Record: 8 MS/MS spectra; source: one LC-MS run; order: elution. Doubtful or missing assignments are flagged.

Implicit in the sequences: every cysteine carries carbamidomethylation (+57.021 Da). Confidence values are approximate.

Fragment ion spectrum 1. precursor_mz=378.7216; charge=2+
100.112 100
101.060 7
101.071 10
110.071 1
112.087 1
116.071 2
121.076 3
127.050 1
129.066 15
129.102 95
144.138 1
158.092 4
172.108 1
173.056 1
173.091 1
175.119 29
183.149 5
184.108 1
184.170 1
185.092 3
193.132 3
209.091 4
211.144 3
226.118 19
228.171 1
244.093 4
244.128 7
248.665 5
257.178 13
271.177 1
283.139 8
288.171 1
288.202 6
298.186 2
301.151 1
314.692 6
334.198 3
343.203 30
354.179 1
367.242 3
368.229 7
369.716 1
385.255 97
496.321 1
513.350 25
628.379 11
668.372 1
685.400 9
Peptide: AGDKPIR (0.99)
Modified residues: none
Precursor mass error: -0.4 ppm
Annotation:
m/z 175.119: y1
m/z 288.202: y2
m/z 385.255: y3
m/z 513.350: y4
m/z 257.178: y4++
m/z 628.379: y5
m/z 314.692: y5++
m/z 685.400: y6
m/z 343.203: y6++
m/z 129.066: b2
m/z 244.093: b3
m/z 158.092: y1-NH3
m/z 271.177: y2-NH3
m/z 367.242: y3-H2O
m/z 368.229: y3-NH3
m/z 496.321: y4-NH3
m/z 248.665: y4-NH3++
m/z 668.372: y6-NH3
m/z 334.198: y6-H2O++
m/z 354.179: b4-H2O
m/z 226.118: b5-H2O++
m/z 101.071: a2
m/z 369.716: p-H2O++
m/z 173.056: internal-GD
m/z 183.149: internal-PI-CO
m/z 211.144: internal-PI
m/z 244.128: internal-DK
m/z 301.151: internal-GDK
m/z 112.087: immonium R-NH3

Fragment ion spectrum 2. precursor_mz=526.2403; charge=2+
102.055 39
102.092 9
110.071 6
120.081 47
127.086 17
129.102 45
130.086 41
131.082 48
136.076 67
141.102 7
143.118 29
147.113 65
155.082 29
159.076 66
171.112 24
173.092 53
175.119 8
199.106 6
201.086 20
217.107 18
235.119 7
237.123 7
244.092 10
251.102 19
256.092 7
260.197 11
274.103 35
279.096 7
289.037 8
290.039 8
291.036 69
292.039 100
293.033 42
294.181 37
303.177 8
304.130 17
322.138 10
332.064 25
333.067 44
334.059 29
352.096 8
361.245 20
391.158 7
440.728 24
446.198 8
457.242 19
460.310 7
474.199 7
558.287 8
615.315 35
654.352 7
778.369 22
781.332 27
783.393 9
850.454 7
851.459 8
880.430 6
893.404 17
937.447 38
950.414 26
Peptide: TGDYGTYFK (0.99)
Modified residues: none
Precursor mass error: +0.2 ppm
Annotation:
m/z 147.113: y1
m/z 294.181: y2
m/z 457.242: y3
m/z 558.287: y4
m/z 615.315: y5
m/z 778.369: y6
m/z 893.404: y7
m/z 950.414: y8
m/z 159.076: b2
m/z 274.103: b3
m/z 129.102: y1-H2O
m/z 130.086: y1-NH3
m/z 256.092: b3-H2O
m/z 131.082: a2
m/z 304.130: internal-YGT-H2O
m/z 322.138: internal-YGT
m/z 120.081: immonium F
m/z 136.076: immonium Y

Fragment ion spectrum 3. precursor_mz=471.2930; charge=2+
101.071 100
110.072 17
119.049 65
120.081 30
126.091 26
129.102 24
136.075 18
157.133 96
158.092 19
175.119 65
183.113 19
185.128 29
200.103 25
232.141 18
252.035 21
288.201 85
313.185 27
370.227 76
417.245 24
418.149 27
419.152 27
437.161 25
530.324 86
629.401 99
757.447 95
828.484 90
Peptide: IAQVIEIR (0.99)
Modified residues: none
Precursor mass error: +0.9 ppm
Annotation:
m/z 175.119: y1
m/z 288.201: y2
m/z 417.245: y3
m/z 530.324: y4
m/z 629.401: y5
m/z 757.447: y6
m/z 828.484: y7
m/z 185.128: b2
m/z 313.185: b3
m/z 158.092: y1-NH3
m/z 370.227: y6-H2O++
m/z 157.133: a2
m/z 200.103: internal-AQ
m/z 101.071: immonium Q

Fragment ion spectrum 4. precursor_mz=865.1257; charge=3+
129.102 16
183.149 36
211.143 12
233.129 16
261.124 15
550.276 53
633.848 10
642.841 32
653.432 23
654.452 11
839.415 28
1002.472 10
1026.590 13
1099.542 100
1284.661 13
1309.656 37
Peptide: KAGGILISGSAAGNSPIPYNATYAATK (0.60); or another sequence or form (0.40)
Annotation:
m/z 839.415: y8
m/z 1002.472: y9
m/z 1099.542: y10
m/z 550.276: y10++
m/z 1309.656: y12
m/z 653.432: b7
m/z 1026.590: b12
m/z 1284.661: b15
m/z 642.841: b15++
m/z 129.102: y1-H2O
m/z 633.848: b15-H2O++
m/z 183.149: internal-PI-CO
m/z 211.143: internal-PI

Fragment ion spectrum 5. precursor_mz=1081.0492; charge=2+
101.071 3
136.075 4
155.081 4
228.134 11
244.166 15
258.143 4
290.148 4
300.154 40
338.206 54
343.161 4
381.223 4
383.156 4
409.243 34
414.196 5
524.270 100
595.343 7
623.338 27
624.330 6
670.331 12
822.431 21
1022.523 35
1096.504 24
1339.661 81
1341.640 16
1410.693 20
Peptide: [Gln->pyro-Glu]-QLLADVQAPGYPTSLNEHPK (0.90)
Modified residues: cyclisation to pyroglutamate on the N-terminus
Precursor mass error: -0.6 ppm
Annotation:
m/z 244.166: y2
m/z 381.223: y3
m/z 1022.523: y9
m/z 1339.661: y12
m/z 670.331: y12++
m/z 1410.693: y13
m/z 338.206: b3
m/z 409.243: b4
m/z 524.270: b5
m/z 623.338: b6
m/z 822.431: b8
m/z 595.343: a6
m/z 155.081: internal-PG
m/z 228.134: internal-VQ
m/z 300.154: internal-LAD
m/z 343.161: internal-DVQ
m/z 414.196: internal-ADVQ
m/z 101.071: immonium Q
m/z 136.075: immonium Y

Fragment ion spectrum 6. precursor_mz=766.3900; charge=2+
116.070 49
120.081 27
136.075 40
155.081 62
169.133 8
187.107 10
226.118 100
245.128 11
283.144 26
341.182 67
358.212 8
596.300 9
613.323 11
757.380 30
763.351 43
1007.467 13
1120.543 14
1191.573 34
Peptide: HGCPPTLPFLAPGAP (0.90)
Modified residues: only the fixed ones
Precursor mass error: +0.1 ppm
Annotation:
m/z 116.070: y1
m/z 187.107: y2
m/z 341.182: y4
m/z 763.351: b7
m/z 1007.467: b9
m/z 1120.543: b10
m/z 596.300: b11++
m/z 226.118: y3-H2O
m/z 757.380: p-H2O++
m/z 155.081: internal-PG
m/z 245.128: internal-PF
m/z 358.212: internal-LPF
m/z 120.081: immonium F

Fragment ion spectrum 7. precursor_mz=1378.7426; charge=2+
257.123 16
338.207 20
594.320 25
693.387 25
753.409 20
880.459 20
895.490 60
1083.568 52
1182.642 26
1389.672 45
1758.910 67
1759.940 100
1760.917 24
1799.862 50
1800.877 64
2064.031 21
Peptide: [Gln->pyro-Glu]-QLIAANVSAFPHTQLVTSPANPEIVR (0.60); or another sequence or form (0.40)
Annotation:
m/z 895.490: y8
m/z 1083.568: y10
m/z 1182.642: y11
m/z 1758.910: y16
m/z 338.207: b3
m/z 594.320: b6
m/z 693.387: b7
m/z 257.123: internal-AAN

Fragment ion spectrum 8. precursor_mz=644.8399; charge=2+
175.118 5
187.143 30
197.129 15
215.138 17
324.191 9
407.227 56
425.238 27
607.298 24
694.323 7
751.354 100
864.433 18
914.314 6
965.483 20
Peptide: [Gln->pyro-Glu]-QVITLGSPFGMR (0.99)
Modified residues: cyclisation to pyroglutamate on the N-terminus
Precursor mass error: +0.5 ppm
Annotation:
m/z 175.118: y1
m/z 607.298: y5
m/z 694.323: y6
m/z 751.354: y7
m/z 864.433: y8
m/z 965.483: y9
m/z 324.191: b3
m/z 425.238: b4
m/z 407.227: b4-H2O
m/z 187.143: internal-IT-CO
m/z 197.129: internal-IT-H2O
m/z 215.138: internal-IT

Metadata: Sample conditions: organism: Mycobacterium smegmatis; material: cell lysate immunoprecipitate; treatment: anti-FLAG pull-down; time: 12 h growth. Digestion protease: trypsin. Precursors were fragmented using HCD; instrument: orbitrap.